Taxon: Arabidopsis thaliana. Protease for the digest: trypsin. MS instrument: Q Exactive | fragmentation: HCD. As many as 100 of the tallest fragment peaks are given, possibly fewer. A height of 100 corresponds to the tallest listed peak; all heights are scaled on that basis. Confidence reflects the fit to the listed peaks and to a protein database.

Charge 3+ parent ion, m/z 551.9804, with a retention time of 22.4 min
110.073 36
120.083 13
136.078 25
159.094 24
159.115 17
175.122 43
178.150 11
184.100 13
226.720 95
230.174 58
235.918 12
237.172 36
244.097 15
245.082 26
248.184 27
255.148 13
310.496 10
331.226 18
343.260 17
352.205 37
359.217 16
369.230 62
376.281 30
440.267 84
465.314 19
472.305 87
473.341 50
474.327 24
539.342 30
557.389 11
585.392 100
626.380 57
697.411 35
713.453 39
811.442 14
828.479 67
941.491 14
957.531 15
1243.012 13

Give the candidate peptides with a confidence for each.
[TMT6plex]-ELLQDEASVAPPR 99%

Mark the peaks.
[(175.122, "y1"), (230.174, "whole tag"), (244.097, "internal QD"), (245.082, "internal DE"), (255.148, "y2-NH3"), (331.226, "a1"), (352.205, "y3-NH3"), (359.217, "b1"), (369.230, "y3"), (440.267, "y4"), (472.305, "b2"), (539.342, "y5"), (557.389, "a3"), (585.392, "b3"), (626.380, "y6"), (697.411, "y7"), (713.453, "b4"), (811.442, "b5-NH3"), (828.479, "b5"), (941.491, "y9"), (957.531, "b6")]

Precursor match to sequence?
The expected m/z is 551.9718, making the error +15.5 ppm.

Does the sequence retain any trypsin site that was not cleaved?
None present.